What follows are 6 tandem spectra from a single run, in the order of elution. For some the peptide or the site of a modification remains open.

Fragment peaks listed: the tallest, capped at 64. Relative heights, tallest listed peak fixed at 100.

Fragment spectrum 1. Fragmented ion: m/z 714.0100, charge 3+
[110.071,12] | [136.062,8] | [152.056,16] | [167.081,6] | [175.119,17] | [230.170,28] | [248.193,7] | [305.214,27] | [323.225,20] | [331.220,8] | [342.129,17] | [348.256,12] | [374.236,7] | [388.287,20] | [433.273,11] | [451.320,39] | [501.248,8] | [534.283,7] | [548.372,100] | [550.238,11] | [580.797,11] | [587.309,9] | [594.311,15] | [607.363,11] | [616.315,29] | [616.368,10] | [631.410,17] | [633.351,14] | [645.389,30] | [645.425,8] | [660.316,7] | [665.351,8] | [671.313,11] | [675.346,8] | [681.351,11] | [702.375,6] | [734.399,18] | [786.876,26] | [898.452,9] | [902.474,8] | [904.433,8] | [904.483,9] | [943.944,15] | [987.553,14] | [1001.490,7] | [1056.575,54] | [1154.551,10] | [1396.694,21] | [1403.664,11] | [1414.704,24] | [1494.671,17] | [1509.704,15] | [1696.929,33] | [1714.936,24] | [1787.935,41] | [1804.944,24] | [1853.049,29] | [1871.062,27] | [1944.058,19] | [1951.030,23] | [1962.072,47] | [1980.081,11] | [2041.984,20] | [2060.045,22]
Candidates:
  (tmtpro)-QEATPRS(ph)PC(cam)T(ph)PK(tmtpro): 0.99
Mods: a TMTpro tag on the N-terminus, phosphorylation on S7, carbamidomethylation on C9, phosphorylation on T10 and a TMTpro tag on K12; Mass error: -0.0 ppm; Explained intensity: 28%; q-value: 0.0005; Protein's organism: Mus musculus; Order taken from the database: E2-A3, P5-R6, P8-T10
Interpreted peaks: 305.214 [intact tag] | 433.273 [b1] | 451.320 [y1] | 548.372 [y2] | 631.410 [y3-H3PO4] | 633.351 [b3] | 681.351 [parent-H3PO4+++] | 734.399 [b4] | 987.553 [b6] | 1056.575 [b7-H3PO4] | 1154.551 [b7] | 1494.671 [b10-H3PO4]

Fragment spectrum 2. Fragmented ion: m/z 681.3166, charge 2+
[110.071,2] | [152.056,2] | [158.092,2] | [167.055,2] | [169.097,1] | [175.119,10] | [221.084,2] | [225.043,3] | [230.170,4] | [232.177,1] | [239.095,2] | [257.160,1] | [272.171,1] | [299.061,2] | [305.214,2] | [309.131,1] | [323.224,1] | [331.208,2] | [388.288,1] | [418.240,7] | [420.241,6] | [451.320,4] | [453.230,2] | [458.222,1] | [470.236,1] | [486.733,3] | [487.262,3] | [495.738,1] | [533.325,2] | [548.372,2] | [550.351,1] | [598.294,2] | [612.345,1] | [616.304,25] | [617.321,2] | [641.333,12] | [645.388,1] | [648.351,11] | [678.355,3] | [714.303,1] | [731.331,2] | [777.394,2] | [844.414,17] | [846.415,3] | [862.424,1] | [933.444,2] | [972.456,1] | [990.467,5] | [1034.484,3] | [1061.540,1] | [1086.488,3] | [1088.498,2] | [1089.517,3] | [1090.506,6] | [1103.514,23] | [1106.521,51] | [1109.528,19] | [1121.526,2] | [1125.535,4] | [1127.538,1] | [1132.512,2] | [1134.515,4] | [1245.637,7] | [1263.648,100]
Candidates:
  (tmtpro)-DLDES(ph)SGVR: 0.98
Mods: a TMTpro tag on the N-terminus and phosphorylation on S5; Mass error: -0.7 ppm; Explained intensity: 26%; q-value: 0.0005; Protein's organism: Mus musculus; Order taken from the database: G7-V8
Interpreted peaks: 158.092 [y1-NH3] | 175.119 [y1] | 257.160 [y2-NH3] | 305.214 [intact tag] | 331.208 [y3] | 418.240 [y4] | 420.241 [b1] | 487.262 [y5-H3PO4] | 533.325 [b2] | 616.304 [y6-H3PO4] | 648.351 [b3] | 731.331 [y7-H3PO4] | 777.394 [b4] | 844.414 [y8-H3PO4] | 846.415 [b5-H3PO4] | 933.444 [b6-H3PO4] | 990.467 [b7-H3PO4]

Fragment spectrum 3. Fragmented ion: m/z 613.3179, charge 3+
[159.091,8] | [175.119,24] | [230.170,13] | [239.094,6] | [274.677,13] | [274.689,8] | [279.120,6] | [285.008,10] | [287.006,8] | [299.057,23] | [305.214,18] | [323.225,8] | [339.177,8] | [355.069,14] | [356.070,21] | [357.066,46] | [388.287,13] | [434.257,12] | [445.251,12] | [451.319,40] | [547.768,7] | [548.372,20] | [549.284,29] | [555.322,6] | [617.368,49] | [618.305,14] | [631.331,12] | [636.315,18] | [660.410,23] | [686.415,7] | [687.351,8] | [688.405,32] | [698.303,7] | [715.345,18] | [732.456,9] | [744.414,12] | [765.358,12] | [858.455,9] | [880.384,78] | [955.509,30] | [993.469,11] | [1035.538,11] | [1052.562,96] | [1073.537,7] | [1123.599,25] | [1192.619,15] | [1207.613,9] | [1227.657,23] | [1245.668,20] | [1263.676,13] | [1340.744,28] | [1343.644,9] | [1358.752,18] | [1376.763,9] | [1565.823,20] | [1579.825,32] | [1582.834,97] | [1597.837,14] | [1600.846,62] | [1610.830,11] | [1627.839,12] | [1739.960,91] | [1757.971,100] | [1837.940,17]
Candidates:
  (tmtpro)-SRS(ph)APPNLWAAQR: 0.95
Mods: a TMTpro tag on the N-terminus and phosphorylation on S3; Mass error: -0.1 ppm; Explained intensity: 29%; Protein's organism: Mus musculus; Order taken from the database: S1-R2, A10-Q12
Interpreted peaks: 159.091 [imm. W] | 175.119 [y1] | 274.677 [b2++] | 305.214 [intact tag] | 445.251 [y4] | 547.768 [b7++] | 555.322 [b8-H3PO4++] | 617.368 [b3-H3PO4] | 631.331 [y5] | 687.351 [a3] | 688.405 [b4-H3PO4] | 715.345 [b3] | 744.414 [y6] | 858.455 [y7] | 955.509 [y8] | 1035.538 [y9-NH3] | 1052.562 [y9] | 1123.599 [y10] | 1192.619 [y11-H3PO4] | 1207.613 [b8] | 1837.940 [parent]

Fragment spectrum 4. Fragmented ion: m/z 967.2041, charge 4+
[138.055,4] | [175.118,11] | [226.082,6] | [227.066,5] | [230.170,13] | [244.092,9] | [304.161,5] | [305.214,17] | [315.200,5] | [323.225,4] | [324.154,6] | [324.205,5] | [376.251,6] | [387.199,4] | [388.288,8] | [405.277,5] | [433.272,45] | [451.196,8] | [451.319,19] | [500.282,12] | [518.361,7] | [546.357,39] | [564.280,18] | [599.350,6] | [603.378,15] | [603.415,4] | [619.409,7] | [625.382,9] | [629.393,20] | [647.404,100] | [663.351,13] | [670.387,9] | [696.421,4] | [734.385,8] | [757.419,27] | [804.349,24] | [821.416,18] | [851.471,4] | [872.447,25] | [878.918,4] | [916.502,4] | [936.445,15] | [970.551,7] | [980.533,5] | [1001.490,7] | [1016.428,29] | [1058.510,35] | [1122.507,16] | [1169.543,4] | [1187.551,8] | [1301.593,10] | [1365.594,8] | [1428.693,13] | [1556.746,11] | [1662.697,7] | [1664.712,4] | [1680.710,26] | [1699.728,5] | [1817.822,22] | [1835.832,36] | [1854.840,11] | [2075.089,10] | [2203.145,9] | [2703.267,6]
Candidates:
  (tmtpro)-QLTPPEGS(ph)SK(tmtpro)SEQDQAENEGEDSAVLM(ox)ER: 0.40
  (tmtpro)-QLTPPEGSSK(tmtpro)S(ph)EQDQAENEGEDSAVLM(ox)ER: 0.30
  (tmtpro)-QLTPPEGSS(ph)K(tmtpro)SEQDQAENEGEDSAVLM(ox)ER: 0.25
Protein's organism: Mus musculus
Interpreted peaks under the best match: 175.118 [y1] | 244.092 [internal QD] | 304.161 [y2] | 305.214 [intact tag] | 324.154 [internal PPE] | 387.199 [y3-CH4SO] | 405.277 [a1] | 433.272 [b1] | 451.196 [y3] | 500.282 [y4-CH4SO] | 518.361 [a2] | 546.357 [b2] | 564.280 [y4] | 599.350 [y5-CH4SO] | 619.409 [a3] | 629.393 [b3-H2O] | 647.404 [b3] | 663.351 [y5] | 670.387 [y6-CH4SO] | 734.385 [y6] | 757.419 [y7-CH4SO] | 821.416 [y7] | 872.447 [y8-CH4SO] | 916.502 [b12-H3PO4++] | 936.445 [y8] | 970.551 [b6] | 980.533 [b13-H3PO4++] | 1001.490 [y9-CH4SO] | 1058.510 [y10-CH4SO] | 1122.507 [y10] | 1187.551 [y11-CH4SO] | 1301.593 [y12-CH4SO] | 1365.594 [y12] | 2075.089 [b14-H3PO4] | 2203.145 [b15-H3PO4]

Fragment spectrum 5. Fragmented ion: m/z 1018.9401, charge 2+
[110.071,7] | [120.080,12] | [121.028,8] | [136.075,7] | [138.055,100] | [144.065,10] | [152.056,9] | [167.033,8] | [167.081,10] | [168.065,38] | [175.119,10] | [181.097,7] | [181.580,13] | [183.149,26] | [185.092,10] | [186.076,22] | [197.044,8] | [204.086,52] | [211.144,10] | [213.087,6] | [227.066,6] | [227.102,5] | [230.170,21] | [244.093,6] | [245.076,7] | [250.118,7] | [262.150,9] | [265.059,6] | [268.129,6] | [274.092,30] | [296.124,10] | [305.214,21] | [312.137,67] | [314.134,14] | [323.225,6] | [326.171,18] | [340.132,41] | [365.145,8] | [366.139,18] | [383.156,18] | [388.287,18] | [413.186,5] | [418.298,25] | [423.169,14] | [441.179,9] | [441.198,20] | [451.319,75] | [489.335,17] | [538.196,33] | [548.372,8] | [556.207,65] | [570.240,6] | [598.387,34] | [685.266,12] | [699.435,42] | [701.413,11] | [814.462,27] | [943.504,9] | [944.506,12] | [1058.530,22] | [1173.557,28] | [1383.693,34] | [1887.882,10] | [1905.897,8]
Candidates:
  (ac)-MS(ph)PTDPLDDEDTFK(tmtpro): 0.95
Mods: acetylation on the N-terminus, phosphorylation on S2 and a TMTpro tag on K14; Mass error: -0.1 ppm; Explained intensity: 40%; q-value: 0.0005; Protein's organism: Mus musculus; Order taken from the database: M1-D5, P6-L7
Interpreted peaks: 120.080 [imm. F] | 296.124 [internal PTD-H2O] | 305.214 [intact tag] | 314.134 [internal PTD] | 326.171 [internal DPL] | 340.132 [b3-H3PO4] | 441.179 [b4-H3PO4] | 441.198 [internal DPLD] | 451.319 [y1] | 556.207 [b5-H3PO4] | 570.240 [internal PLDDE] | 598.387 [y2] | 685.266 [internal PLDDED] | 699.435 [y3] | 814.462 [y4] | 943.504 [y5] | 1058.530 [y6] | 1173.557 [y7] | 1383.693 [y9]

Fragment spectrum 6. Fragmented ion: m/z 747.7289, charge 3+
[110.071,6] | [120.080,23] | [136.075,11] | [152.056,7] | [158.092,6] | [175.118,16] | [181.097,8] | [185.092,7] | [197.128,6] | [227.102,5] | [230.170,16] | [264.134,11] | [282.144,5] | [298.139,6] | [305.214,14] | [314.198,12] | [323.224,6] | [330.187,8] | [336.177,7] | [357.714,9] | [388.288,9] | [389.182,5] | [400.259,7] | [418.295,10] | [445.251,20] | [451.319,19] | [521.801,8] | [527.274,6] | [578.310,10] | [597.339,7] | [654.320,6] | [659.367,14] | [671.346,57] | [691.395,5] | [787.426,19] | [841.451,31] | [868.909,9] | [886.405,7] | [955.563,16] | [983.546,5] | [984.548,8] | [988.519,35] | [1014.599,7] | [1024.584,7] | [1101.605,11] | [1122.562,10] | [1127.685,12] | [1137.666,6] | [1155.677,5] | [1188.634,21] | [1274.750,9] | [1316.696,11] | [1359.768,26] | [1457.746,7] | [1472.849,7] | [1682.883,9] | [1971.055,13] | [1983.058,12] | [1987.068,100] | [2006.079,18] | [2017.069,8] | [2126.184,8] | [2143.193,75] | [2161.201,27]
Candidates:
  (tmtpro)-RPS(ph)SLQSLFGLPEAAGAR: 0.95
  (tmtpro)-RPSS(ph)LQSLFGLPEAAGAR: 0.05
Mods: a TMTpro tag on the N-terminus and phosphorylation on S3; Mass error: +0.4 ppm; Explained intensity: 41%; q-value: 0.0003; Protein's organism: Mus musculus; Order taken from the database: R1-L5, P12-E13, A14-A17
Interpreted peaks under the best match: 120.080 [imm. F] | 158.092 [y1-NH3] | 175.118 [y1] | 298.139 [internal PEA] | 305.214 [intact tag] | 314.198 [b3-H3PO4++] | 336.177 [y7++] | 357.714 [b4-H3PO4++] | 445.251 [y5] | 521.801 [b7-H3PO4++] | 527.274 [b6++] | 654.320 [y7-NH3] | 671.346 [y7] | 841.451 [y9] | 955.563 [b6-H3PO4] | 988.519 [y10] | 1101.605 [y11] | 1122.562 [b7-H2O] | 1155.677 [b8-H3PO4] | 1188.634 [y12] | 1316.696 [y13] | 1359.768 [b10-H3PO4] | 1457.746 [b10] | 1472.849 [b11-H3PO4] | 1682.883 [y17-H3PO4]

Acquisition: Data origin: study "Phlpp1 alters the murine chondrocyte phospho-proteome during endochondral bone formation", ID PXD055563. Sample organism: Mus musculus. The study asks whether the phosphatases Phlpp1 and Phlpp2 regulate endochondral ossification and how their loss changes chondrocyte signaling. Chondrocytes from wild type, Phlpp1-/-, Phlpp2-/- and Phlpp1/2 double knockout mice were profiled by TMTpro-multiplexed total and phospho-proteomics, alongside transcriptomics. Conditions of this sample: material: chondrocytes; extract: phosphopeptide enriched (Fe-NTA); fraction: 12. Digestion enzyme: trypsin. MS/MS acquired on Orbitrap Fusion Lumos.